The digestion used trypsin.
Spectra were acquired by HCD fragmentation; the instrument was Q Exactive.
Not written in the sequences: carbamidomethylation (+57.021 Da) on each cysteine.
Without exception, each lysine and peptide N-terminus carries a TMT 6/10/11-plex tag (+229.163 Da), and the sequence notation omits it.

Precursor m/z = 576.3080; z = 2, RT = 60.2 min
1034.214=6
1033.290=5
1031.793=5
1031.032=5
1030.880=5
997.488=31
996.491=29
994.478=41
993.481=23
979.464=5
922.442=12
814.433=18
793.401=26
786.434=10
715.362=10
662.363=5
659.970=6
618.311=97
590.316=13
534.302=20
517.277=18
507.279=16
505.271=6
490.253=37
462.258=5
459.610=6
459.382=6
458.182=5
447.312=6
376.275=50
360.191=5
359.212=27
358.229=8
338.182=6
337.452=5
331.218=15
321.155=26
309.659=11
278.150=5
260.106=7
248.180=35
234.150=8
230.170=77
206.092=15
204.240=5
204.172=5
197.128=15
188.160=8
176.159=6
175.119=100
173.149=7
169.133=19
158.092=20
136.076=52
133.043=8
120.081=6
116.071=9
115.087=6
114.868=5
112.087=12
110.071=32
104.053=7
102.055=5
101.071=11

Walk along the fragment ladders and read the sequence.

In neutral form, the 2+ precursor at m/z 576.3080 has a mass of 1150.601 Da.

y ladder as read from the C-terminus, with water plus a proton (19.018) as the base:
y1 175.119: +156.101 = R
y2 338.182: +163.063 = Y
y4 534.302: +196.120 = a mass that would fit P + V
y5 662.363: +128.061 = Q
y6 793.401: +131.038 = M
Delta (MH+ - last y): 358.21 = E with the terminal +229.16

The b series goes from the N-terminus, and its starting value is a proton (1.007):
b1 359.212: +358.205 = E with the terminal +229.16
b2 490.253: +131.041 = M
b3 618.311: +128.058 = Q
b4 715.362: +97.051 = P
b5 814.433: +99.071 = V
What is left from the last b ion to MH+ less water: 319.17 = a mass that would fit R + Y

Spectrum assigned to EMQPVYR (calc. 1150.601 Da).

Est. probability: 0.99
Fragment ions:
  101.071 immonium Q
  102.055 immonium E
  104.053 immonium M
  112.087 immonium R-NH3
  136.076 immonium Y
  158.092 y1-NH3
  169.133 internal PV-CO
  175.119 y1
  197.128 internal PV
  230.170 intact tag
  260.106 internal MQ
  321.155 y2-NH3
  331.218 a1
  338.182 y2
  359.212 b1
  360.191 internal PVY
  462.258 a2
  490.253 b2
  517.277 y4-NH3
  534.302 y4
  590.316 a3
  618.311 b3
  662.363 y5
  715.362 b4
  786.434 a5
  793.401 y6
  814.433 b5